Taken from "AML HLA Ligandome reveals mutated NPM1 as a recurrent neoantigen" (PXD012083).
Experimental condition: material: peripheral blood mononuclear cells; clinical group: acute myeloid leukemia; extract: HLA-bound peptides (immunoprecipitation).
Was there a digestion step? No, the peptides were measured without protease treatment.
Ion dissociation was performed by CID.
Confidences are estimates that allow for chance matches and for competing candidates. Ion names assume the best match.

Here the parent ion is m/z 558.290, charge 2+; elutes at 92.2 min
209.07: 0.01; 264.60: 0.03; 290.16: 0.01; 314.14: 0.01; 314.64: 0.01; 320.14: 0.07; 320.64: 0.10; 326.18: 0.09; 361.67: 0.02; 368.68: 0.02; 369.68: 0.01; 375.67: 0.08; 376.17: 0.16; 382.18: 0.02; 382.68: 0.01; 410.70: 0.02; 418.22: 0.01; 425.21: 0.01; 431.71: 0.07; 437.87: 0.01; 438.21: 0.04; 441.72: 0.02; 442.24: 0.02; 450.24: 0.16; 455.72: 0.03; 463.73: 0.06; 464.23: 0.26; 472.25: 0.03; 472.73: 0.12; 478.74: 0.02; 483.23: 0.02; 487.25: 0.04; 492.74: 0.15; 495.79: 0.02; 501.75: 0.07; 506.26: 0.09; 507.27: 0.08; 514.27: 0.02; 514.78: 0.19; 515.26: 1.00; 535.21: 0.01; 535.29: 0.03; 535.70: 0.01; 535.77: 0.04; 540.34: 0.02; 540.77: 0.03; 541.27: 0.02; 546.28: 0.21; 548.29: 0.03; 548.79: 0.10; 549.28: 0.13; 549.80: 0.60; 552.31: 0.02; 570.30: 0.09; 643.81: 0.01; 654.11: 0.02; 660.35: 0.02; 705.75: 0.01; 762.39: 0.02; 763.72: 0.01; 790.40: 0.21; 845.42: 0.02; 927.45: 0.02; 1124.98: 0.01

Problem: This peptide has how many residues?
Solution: Length: 9 residues.

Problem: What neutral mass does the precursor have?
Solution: The value is 1114.565 Da, the product of (m/z − 1.00728) and 2.

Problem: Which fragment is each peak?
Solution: 326.18 = y3 +HGL | 570.30 = y5 +PF | 418.22 = b3 +NRF | 546.28 = b4 +Q | 790.40 = b6 +PF | 927.45 = b7 +H | 464.23 = b7 2+ | 492.74 = b8 2+ +G | 455.72 = b7-NH3 2+ | 549.28 = p-H2O 2+

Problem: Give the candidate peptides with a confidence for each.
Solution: {"NRFQPFHGL": 0.99}

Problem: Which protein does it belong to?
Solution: 5'-3' exonuclease PLD4 (PLD4, Q96BZ4), residues 287 to 295.